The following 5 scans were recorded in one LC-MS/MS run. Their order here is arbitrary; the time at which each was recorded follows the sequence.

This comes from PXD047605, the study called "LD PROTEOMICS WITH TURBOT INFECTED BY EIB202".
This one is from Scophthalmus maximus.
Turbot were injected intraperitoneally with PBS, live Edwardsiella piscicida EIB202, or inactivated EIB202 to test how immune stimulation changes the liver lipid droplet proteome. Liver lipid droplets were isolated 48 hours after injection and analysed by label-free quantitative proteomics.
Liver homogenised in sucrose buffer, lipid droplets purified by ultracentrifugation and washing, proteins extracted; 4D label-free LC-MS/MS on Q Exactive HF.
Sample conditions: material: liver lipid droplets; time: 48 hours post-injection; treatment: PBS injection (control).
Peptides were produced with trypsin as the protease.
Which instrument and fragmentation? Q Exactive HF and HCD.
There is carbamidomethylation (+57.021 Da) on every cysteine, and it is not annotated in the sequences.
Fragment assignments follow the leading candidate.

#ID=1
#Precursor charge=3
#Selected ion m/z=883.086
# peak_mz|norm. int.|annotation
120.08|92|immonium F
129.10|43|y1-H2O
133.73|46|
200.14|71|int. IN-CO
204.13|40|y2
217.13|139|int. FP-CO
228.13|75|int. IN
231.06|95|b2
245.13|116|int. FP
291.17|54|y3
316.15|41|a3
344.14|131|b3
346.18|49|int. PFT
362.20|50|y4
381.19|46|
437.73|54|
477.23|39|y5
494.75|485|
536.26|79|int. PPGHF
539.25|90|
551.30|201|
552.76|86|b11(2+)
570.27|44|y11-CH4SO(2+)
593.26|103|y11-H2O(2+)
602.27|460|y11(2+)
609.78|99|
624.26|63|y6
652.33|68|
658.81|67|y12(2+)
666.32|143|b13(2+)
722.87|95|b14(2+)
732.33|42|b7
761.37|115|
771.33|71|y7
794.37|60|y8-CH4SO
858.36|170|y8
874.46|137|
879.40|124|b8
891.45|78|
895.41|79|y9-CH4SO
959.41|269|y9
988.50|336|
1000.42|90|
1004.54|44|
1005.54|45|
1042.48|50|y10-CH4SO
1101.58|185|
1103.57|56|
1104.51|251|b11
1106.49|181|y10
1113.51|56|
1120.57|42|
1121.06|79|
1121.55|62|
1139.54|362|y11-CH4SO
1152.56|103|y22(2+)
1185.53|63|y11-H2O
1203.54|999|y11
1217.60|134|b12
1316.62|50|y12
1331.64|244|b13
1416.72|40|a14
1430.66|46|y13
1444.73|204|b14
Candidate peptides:
1) DDIPPGHFPGAINLPFTSFM[Oxidation]DASGK (99%)
Retention time: 73.2 min

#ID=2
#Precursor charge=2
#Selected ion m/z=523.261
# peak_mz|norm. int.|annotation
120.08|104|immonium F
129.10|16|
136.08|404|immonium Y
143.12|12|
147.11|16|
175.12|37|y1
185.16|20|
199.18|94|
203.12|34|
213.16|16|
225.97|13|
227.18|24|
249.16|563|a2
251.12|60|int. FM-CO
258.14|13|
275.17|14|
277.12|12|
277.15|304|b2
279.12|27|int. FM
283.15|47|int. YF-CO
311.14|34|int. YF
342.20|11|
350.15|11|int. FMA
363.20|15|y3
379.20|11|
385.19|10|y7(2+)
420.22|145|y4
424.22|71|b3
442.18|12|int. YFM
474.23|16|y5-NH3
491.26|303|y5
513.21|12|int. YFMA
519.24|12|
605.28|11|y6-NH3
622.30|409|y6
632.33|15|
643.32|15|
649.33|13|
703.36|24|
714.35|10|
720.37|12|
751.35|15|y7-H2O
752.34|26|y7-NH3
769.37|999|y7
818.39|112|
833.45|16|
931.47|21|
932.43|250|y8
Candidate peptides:
1) IYFMAGTSR (99%)
Apparently also in the isolation window: LLDALEDQK, 2+, precursor 522.78. Ions: 147.11 [y1], 227.18 [b2], 275.17 [y2], 342.20 [b3], 519.24 [y4], 632.33 [y5], 703.36 [y6], 818.39 [y7], 931.47 [y8]
Retention time: 29.2 min

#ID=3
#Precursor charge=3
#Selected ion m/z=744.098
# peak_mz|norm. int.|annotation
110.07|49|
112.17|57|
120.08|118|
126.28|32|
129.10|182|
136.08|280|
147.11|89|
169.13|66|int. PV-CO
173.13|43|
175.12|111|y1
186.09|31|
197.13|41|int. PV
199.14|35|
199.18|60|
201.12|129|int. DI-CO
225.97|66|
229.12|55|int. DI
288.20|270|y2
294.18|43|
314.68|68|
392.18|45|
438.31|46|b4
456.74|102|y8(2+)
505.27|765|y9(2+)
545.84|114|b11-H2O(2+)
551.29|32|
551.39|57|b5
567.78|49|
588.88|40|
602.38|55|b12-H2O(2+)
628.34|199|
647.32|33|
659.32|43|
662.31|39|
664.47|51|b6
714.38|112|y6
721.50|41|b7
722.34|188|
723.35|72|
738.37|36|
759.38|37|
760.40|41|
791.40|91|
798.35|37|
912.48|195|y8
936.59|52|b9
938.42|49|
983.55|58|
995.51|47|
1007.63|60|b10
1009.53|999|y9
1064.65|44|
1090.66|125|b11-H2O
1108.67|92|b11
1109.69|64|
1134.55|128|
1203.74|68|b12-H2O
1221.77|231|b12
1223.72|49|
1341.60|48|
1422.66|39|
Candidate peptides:
1) KPVILLGSQATLPPTPVDDIR (99%)
Retention time: 57.9 min

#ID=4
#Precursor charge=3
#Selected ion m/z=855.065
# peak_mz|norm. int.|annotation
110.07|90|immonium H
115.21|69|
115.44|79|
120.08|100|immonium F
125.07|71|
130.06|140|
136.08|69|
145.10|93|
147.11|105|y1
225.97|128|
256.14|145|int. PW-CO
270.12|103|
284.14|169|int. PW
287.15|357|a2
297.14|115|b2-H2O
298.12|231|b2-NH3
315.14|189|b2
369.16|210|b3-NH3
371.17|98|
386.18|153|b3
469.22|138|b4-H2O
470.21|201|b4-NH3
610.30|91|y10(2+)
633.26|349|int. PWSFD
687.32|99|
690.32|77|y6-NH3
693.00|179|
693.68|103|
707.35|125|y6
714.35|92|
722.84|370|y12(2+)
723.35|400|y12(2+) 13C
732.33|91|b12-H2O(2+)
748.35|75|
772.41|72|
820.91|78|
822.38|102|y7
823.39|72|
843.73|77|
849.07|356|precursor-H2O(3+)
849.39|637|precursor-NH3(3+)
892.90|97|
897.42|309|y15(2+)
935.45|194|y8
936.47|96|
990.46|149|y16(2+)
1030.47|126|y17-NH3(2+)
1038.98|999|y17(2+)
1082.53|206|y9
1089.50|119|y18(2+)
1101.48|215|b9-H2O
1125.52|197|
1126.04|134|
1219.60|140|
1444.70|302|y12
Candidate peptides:
1) QWATPWSFDPQHFLDQNGNFK (99%)
Retention time: 74.6 min

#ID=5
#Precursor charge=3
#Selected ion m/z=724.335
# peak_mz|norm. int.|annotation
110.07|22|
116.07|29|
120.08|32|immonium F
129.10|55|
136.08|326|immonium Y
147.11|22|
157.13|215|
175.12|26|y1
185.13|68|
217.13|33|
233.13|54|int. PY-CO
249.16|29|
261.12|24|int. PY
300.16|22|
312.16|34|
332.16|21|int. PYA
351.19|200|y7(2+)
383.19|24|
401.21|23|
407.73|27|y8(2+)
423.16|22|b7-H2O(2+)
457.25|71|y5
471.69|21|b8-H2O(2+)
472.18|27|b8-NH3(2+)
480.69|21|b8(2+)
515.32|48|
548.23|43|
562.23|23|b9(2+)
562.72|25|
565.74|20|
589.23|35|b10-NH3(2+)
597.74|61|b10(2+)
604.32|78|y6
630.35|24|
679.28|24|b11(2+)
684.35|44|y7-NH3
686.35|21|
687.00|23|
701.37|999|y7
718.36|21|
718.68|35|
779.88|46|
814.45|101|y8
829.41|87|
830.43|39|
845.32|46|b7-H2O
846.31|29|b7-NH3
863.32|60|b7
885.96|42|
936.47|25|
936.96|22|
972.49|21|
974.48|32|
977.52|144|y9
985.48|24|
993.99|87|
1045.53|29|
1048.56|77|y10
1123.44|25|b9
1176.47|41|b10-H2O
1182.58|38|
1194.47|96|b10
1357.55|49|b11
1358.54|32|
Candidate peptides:
1) ENKDNM[Oxidation]DPYAYLPFGAGPR (99%)
Retention time: 49.1 min